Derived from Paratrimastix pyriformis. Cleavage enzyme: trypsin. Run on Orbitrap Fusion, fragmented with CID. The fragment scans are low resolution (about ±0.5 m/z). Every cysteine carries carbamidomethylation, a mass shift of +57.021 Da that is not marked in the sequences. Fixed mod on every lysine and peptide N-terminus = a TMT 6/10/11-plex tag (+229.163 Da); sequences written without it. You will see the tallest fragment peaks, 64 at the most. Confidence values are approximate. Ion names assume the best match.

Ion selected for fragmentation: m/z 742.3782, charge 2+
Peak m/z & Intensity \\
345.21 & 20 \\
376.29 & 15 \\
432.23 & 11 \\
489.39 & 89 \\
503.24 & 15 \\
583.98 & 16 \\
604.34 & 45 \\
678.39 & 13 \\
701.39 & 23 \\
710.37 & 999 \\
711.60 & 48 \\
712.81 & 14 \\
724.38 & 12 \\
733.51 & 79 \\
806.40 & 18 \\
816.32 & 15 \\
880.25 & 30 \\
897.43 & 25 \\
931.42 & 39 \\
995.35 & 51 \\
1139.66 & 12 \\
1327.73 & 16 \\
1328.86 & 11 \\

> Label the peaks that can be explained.
376.29,y(1)
489.39,y(2)
604.34,y(3)
345.21,b(1)
880.25,b(5)
995.35,b(6)
701.39,y(4)-H2O
733.51,prec-H2O^2

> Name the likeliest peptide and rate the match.
DWM[+15.9949]SDDLK [99%]

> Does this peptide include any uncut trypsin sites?
None.

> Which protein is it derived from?
6-phosphogluconate dehydrogenase, decarboxylating (PAPYR_3116, A0ABQ8UR16), residues 564 to 571.

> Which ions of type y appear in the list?
y1, y2 and y3.

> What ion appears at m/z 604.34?
The peak at m/z 604.34 is assigned to y(3), which represents the last 3 residues (DLK), charge 1+.